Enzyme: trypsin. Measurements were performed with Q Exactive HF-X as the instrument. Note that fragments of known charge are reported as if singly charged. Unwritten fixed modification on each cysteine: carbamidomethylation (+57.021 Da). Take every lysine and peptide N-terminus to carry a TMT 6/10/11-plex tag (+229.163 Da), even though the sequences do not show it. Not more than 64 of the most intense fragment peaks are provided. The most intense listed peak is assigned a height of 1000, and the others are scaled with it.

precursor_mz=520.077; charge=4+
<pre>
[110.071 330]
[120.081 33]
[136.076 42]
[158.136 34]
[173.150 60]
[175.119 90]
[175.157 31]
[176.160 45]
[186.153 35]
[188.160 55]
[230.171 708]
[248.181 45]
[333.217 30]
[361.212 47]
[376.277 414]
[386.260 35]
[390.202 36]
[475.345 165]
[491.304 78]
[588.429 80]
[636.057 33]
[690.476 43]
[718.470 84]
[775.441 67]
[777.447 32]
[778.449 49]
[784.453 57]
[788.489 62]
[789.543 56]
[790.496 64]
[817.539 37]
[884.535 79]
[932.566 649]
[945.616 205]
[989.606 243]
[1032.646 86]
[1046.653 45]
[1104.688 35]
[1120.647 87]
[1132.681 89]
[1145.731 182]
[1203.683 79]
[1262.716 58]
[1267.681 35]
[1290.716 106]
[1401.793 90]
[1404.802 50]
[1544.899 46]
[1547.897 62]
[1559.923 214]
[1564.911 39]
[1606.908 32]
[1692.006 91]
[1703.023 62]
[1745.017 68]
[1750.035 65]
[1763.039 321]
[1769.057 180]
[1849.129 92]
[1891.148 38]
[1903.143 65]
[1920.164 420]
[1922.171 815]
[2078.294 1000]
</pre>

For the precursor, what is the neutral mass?
2076.279 Da. Working: subtract the proton mass 1.00728 from the m/z, then multiply by 4.

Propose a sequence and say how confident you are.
{"MKVDLSPKDK": "99%"}

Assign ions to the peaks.
230.171: tag ion, 333.217: a1, 361.212: b1, 376.277: y1, 491.304: y2, 690.476: a2, 718.470: b2, 789.543: a3, 817.539: b3, 932.566: b4, 945.616: y4, 1032.646: y5, 1104.688: a6, 1132.681: b6, 1145.731: y6

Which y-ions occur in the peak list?
y1, y2, y4, y5 and y6.